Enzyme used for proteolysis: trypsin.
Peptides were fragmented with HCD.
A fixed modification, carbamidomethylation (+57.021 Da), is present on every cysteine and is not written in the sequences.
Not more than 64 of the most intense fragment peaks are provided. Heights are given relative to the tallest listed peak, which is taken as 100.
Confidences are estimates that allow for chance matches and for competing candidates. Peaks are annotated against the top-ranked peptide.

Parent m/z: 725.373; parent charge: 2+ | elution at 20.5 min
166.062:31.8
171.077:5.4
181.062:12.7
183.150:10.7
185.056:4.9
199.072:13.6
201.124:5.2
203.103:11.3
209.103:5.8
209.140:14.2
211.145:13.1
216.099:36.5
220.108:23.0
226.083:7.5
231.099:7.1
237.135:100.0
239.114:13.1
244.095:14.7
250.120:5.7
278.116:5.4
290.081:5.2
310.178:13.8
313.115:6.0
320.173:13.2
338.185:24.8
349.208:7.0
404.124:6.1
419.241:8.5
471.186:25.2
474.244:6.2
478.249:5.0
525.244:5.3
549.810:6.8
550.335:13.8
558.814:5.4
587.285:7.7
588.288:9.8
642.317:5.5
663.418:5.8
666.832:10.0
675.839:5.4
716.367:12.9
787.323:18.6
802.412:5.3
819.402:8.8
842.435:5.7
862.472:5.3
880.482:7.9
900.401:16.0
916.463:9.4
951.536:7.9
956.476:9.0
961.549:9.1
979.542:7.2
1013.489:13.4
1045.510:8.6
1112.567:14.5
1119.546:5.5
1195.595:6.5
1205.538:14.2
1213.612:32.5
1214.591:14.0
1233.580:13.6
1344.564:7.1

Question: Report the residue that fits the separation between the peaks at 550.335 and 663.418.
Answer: With a residue mass of 113.084, leucine or isoleucine (L/I) matches the gap of 113.083.

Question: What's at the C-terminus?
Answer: Aspartate, symbol D.

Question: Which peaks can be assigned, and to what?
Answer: [(471.186, "y4"), (787.323, "y7"), (900.401, "y8"), (1013.489, "y9"), (1112.567, "y10"), (1213.612, "y11"), (675.839, "y12(2+)"), (237.135, "b2"), (338.185, "b3"), (550.335, "b5"), (663.418, "b6"), (558.814, "b10(2+)"), (1195.595, "y11-18"), (666.832, "y12-18(2+)"), (320.173, "b3-18"), (419.241, "b4-18"), (961.549, "b9-18"), (549.810, "b10-18(2+)"), (209.140, "a2"), (716.367, "prec-18(2+)"), (201.124, "int(TV)"), (209.103, "int(HA)"), (239.114, "int(HT)")]

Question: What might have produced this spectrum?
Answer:
  VHTVLISTQHAED, 99%

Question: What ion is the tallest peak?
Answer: The signal at m/z 237.135 is annotated b2: the first 2 residues (VH), charge 1+.

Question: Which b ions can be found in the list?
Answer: b2, b3, b5, b6 and b10.

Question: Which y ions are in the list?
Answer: y4, y7, y8, y9, y10, y11 and y12.